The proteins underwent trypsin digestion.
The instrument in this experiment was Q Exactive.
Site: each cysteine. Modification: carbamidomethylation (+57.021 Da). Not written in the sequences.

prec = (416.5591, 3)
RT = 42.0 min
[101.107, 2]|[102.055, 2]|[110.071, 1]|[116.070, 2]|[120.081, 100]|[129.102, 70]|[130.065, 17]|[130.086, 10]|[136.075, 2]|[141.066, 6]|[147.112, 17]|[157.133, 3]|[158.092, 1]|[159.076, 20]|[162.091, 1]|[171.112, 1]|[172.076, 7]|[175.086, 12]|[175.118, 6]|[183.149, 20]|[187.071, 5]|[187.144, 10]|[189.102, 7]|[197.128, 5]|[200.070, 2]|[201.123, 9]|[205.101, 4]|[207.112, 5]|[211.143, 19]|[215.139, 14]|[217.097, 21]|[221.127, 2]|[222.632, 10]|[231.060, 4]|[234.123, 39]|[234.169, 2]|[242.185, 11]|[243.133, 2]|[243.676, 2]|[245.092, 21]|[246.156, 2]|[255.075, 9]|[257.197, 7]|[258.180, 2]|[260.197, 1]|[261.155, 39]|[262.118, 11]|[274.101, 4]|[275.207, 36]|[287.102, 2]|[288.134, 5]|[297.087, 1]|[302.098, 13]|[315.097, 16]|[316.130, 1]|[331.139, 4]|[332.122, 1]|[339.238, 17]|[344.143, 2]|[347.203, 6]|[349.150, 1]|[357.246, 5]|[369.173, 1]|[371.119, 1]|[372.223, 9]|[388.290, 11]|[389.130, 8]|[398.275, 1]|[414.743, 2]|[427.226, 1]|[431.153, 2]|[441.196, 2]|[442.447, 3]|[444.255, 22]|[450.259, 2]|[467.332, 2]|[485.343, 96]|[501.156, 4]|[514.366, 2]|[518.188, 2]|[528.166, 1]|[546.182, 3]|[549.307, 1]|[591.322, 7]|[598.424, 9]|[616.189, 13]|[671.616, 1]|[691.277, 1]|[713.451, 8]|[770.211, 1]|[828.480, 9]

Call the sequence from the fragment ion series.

A neutral mass of 1246.655 Da follows from the precursor at m/z 416.5591 with charge 3+.

y ladder, read from the C-terminal end, beginning with water plus a proton (19.018):
y1 147.112: +128.094 = K
y2 275.207: +128.095 = K
y3 388.290: +113.083 = L/I
y4 485.343: +97.053 = P
y5 598.424: +113.081 = L/I
y6 713.451: +115.027 = D
y7 828.480: +115.029 = D
Gap from the last y ion to MH+: 419.18 = a stretch of undetermined residues

b ladder (N-terminus first), start = proton (1.007):
b2 262.118: +261.111 = possibly F + N (order not shown)
b3 349.150: +87.032 = S

Given the precursor mass, the b ion at 349.150 and the y ion at 828.480 break bonds that are 71.04 apart: A

Combined: <261.111>SADDLPLKK. These steps give only the mass of each gap. I and L are not distinguished.

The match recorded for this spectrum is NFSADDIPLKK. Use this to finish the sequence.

261.111 Da is NF, whose residues add up to 261.111.
Its calculated mass is 1246.656 Da, and the precursor gives 1246.655.

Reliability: secure
Peaks accounted for: K immonium (101.11), F immonium (120.08), y1-H2O (129.10), y1-NH3 (130.09), internal SA-H2O (141.07), y1 (147.11), internal SA (159.08), internal IP-CO (183.15), internal AD (187.07), internal IP (211.14), internal DD (231.06), a2 (234.12), internal LK (242.19), b2-NH3 (245.09), y2-H2O (257.20), y2-NH3 (258.18), b2 (262.12), internal SAD (274.10), y2 (275.21), internal ADD (302.10), b3-H2O (331.14), b3-NH3 (332.12), internal PLK (339.24), internal DDI (344.14), b3 (349.15), y3 (388.29), internal SADD (389.13), y7++ (414.74), internal DDIP (441.20), y8++ (450.26), y4-H2O (467.33), y4 (485.34), b5-NH3 (518.19), y5 (598.42), y6 (713.45), y7 (828.48)